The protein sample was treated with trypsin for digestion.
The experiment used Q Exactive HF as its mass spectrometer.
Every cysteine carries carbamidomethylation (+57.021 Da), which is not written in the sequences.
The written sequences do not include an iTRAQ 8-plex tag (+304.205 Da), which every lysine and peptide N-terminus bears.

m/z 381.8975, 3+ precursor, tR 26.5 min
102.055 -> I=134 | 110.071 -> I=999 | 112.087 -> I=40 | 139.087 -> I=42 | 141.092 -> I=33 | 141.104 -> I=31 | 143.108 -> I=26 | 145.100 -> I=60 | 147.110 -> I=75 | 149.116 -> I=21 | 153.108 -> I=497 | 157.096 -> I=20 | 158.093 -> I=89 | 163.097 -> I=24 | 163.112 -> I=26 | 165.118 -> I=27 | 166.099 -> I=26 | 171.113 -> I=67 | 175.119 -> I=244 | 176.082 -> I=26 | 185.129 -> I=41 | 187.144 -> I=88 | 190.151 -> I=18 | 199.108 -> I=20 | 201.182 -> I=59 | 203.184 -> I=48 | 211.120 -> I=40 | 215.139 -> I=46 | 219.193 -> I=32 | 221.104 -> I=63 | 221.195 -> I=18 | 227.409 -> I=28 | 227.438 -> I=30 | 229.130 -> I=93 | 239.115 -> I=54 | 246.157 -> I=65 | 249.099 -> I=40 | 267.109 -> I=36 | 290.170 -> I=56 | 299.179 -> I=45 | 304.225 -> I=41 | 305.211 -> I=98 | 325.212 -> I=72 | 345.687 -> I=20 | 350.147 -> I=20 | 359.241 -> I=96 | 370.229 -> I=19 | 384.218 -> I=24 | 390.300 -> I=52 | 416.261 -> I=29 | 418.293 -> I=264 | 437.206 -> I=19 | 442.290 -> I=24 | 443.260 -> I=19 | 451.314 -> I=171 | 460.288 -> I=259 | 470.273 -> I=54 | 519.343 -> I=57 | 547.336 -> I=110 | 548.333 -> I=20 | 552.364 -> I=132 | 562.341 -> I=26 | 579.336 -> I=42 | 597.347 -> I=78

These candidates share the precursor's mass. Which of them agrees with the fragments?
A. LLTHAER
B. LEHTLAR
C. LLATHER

It's B: LEHTLAR.

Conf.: confident
Marked peaks:
| m/z | ion |
|---|---|
| 102.055 | E immonium |
| 110.071 | H immonium |
| 112.087 | R-NH3 immonium |
| 158.093 | y1-NH3 |
| 175.119 | y1 |
| 185.129 | LA internal |
| 187.144 | TL-CO internal |
| 211.120 | HT-CO internal |
| 215.139 | TL internal |
| 221.104 | HT-H2O internal |
| 229.130 | y2-NH3 |
| 239.115 | HT internal |
| 246.157 | y2 |
| 249.099 | EH-H2O internal |
| 267.109 | EH internal |
| 290.170 | y5-H2O^2+ |
| 299.179 | y5^2+ |
| 305.211 | intact tag |
| 359.241 | y3 |
| 384.218 | b4-H2O^2+ |
| 390.300 | a1 |
| 418.293 | b1 |
| 443.260 | y4-NH3 |
| 460.288 | y4 |
| 519.343 | a2 |
| 547.336 | b2 |
| 579.336 | y5-H2O |
| 597.347 | y5 |